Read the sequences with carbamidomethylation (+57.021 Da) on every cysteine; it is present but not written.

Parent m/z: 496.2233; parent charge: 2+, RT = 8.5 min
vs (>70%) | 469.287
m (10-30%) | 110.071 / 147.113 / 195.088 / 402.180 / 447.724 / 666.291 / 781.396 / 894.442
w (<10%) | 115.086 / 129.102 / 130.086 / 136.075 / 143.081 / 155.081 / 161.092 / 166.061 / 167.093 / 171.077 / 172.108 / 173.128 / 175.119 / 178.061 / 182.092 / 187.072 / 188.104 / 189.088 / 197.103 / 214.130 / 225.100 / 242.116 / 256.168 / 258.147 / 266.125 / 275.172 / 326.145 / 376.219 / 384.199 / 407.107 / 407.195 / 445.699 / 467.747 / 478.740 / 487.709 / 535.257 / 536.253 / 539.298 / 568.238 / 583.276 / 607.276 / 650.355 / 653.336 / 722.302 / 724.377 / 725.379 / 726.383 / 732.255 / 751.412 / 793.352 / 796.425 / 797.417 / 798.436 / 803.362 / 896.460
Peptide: TSHMDCIK [99%]
Mods: only the fixed ones
Calculated monoisotopic mass: 990.4263 Da
Precursor error: +5.8 ppm
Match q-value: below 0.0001
Source protein: Serotransferrin (TF, Q29443)
Position in protein: 61-68
Organism: Bos taurus
Peak assignments: immonium H 110.071, y1 147.113, y6++ 402.180, y5 666.291, y1-H2O 129.102, y1-NH3 130.086, b2-H2O 171.077, prec-NH3++ 487.709, y4 535.257, y7++ 445.699, b6 732.255, a2 161.092, b3 326.145, y6 803.362, int. MDC 407.107, b2 189.088
Apparently also in the isolation window: GHAYSVTGAK, charge 2, m/z 495.75; its peaks: b2 195.088, b3 266.125, y3 275.172, y4 376.219, y8 796.425

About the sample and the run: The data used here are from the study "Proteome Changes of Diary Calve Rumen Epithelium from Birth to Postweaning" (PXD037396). The sample originates from Bos taurus. The sample: strain: Holstein; material: rumen epithelium. Digested with trypsin. Spectra were recorded on Q Exactive HF using HCD fragmentation.